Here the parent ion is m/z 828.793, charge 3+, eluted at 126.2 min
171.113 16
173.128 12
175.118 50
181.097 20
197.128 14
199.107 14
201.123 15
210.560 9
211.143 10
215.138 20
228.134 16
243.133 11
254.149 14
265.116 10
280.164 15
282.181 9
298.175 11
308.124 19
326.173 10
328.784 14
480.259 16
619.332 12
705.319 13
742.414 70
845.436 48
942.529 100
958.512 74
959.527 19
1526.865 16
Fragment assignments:
  175.118 y1
  742.414 y6
  942.529 y8
  1526.865 y14
  845.436 b7
  958.512 b8
  619.332 b11-H2O++
  171.113 int PT-CO
  173.128 int TV-CO
  181.097 int PT-H2O
  199.107 int PT
  201.123 int TV
  228.134 int VQ
  298.175 int PTV
  326.173 int PEV
Potential peptides: {"FHSVVQFLPTVSTVLSPEVIER": "60%", "another sequence or form": "40%"}
Measured neutral mass: 2483.357 Da

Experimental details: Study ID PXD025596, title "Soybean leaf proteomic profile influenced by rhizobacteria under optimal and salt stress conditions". Organism of origin: Glycine max. Conditions of this sample: material: leaf; setting: growth chamber, vermiculite; time: 28 days after planting. Protease for the digest: trypsin. Acquisition instrument: Q Exactive HF.